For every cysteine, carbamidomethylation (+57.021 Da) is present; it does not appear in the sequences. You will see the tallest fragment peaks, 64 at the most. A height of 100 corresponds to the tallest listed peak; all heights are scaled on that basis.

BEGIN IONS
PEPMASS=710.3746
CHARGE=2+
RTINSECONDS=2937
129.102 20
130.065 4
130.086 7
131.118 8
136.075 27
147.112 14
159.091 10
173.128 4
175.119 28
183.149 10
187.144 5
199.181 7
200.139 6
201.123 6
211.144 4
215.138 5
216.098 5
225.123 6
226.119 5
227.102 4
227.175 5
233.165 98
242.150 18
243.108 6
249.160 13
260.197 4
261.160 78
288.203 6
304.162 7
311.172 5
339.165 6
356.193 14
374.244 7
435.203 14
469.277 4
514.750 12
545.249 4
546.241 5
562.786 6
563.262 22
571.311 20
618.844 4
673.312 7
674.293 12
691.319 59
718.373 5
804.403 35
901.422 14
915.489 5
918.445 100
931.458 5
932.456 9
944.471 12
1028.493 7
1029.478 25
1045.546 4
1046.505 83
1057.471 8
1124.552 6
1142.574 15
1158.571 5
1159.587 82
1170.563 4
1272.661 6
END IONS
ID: FLLQNIQQMER [near certain, 99%]
PTMs: none
Molecular formula: C62H102N18O18S
Calculated mass: 1418.7340 Da
Share of listed intensity explained: 72%
Bonds covered: 10 of 10
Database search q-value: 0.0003
Neutral mass: 1418.735 Da
Order not fixed by the main ion series: none
Annotation: y1 at 175.119, y2 at 304.162, y3 at 435.203, y4 at 563.262, y5 at 691.319, y6 at 804.403, y7 at 918.445, y8 at 1046.505, y9 at 1159.587, y10 at 1272.661, b2 at 261.160, b3 at 374.244, y4-H2O at 545.249, y5-H2O at 673.312, y5-NH3 at 674.293, y7-NH3 at 901.422, y8-H2O at 1028.493, y8-NH3 at 1029.478, y8-H2O^2+ at 514.750, a2 at 233.165, int. LL-CO at 199.181, int. LL at 227.175, int. LQ at 242.150, int. QN at 243.108, int. LQN at 356.193, int. LLQN at 469.277

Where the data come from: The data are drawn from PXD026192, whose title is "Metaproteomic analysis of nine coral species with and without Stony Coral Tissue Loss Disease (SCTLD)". Experimental condition: organism: Dichocoenia stokesii; material: coral nubbin (tissue with skeleton). Protease used: trypsin. Measurements were performed with Orbitrap Fusion Lumos as the instrument.